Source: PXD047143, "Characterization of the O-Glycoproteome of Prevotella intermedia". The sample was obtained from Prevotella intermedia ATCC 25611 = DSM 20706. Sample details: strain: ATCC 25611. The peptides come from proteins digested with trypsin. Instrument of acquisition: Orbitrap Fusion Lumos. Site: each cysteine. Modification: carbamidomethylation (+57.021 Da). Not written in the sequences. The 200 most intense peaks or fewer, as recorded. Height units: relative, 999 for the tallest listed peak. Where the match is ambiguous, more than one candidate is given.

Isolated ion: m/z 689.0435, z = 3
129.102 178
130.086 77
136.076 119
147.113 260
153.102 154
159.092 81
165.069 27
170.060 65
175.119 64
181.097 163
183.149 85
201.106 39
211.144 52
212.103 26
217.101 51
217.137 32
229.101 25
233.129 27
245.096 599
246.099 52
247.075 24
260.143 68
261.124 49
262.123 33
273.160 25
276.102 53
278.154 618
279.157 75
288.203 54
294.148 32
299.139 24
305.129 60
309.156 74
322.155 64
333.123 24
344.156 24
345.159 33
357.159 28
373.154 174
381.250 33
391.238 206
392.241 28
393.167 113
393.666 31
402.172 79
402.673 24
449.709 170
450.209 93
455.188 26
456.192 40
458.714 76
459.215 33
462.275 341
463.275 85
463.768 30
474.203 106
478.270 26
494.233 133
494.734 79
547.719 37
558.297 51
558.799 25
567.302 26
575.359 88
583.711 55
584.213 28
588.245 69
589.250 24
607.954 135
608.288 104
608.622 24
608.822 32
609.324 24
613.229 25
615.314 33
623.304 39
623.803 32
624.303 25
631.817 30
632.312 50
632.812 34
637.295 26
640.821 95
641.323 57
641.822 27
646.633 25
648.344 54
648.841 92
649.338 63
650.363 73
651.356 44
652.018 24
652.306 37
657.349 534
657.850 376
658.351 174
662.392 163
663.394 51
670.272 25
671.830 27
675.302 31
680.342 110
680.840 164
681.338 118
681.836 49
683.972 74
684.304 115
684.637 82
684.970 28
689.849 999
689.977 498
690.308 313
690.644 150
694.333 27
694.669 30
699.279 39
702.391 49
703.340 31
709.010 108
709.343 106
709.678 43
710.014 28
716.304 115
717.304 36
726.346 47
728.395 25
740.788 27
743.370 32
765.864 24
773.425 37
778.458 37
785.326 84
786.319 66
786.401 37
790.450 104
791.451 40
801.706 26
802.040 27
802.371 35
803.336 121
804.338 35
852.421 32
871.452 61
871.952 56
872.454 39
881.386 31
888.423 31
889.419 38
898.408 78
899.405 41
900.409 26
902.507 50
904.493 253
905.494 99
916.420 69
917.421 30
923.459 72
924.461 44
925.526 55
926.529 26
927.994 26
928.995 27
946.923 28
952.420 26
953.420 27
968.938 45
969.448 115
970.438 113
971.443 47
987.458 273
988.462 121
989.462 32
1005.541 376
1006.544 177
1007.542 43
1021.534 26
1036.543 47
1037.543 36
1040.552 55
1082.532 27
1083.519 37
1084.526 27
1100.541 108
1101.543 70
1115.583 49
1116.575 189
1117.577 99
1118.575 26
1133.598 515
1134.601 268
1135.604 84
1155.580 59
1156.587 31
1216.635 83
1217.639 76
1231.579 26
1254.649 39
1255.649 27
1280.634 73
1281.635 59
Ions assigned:
- immonium Y, 136.076
- y1, 175.119
- a2, 183.149
- b2, 211.144
- y2, 288.203
- b4, 381.250
- y5, 650.363
- y6, 778.458
- y13^2, 786.401
- y15^2, 871.452
- y15^2 M+1, 871.952
- y15^2 M+2, 872.454
- y7, 925.526
- y7 M+1, 926.529
- y16^2, 927.994
- y8, 1040.552
- y9, 1155.580
- y9 M+1, 1156.587
- y10, 1254.649
- y10 M+1, 1255.649
Shortlist:
#1 LPIGLMSVVDN[Deamidated]FKYQALR (90%)
Modifications: deamidation on N11
Elemental formula: C95H153N23O26S
Calculated monoisotopic mass: 2064.1078 Da
Precursor error: +0.4 ppm
Intensity explained: 6%
Neutral mass: 2064.109 Da
Order not shown by the fragments: L1-P2, M6-V8, Y14-A16